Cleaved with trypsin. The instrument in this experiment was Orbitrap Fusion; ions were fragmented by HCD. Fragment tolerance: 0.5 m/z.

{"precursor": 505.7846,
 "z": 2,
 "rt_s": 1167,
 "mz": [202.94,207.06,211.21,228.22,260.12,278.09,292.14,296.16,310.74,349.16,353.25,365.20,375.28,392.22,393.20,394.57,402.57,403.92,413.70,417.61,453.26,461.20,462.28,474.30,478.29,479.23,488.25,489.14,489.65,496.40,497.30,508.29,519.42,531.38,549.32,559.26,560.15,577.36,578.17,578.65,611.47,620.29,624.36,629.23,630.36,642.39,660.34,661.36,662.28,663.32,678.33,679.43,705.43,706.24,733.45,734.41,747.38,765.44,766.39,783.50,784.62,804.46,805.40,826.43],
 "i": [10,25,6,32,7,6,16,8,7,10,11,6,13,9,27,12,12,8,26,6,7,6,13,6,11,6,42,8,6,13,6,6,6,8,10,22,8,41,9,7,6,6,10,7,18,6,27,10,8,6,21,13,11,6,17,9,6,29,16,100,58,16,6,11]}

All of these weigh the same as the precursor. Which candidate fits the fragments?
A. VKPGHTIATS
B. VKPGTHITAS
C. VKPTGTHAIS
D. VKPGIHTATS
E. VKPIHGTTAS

The answer is A.

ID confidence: 99%
Assigned peaks: 207.06 is y2, 211.21 is b2-NH3, 228.22 is b2, 278.09 is y3, 365.20 is b4-NH3, 392.22 is y8++, 474.30 is y5-H2O, 519.42 is b5, 620.29 is b6, 705.43 is a7, 733.45 is b7, 734.41 is b7 13C, 765.44 is y8-H2O, 766.39 is y8-H2O 13C, 783.50 is y8, 784.62 is y8 13C, 804.46 is b8, 805.40 is b8 13C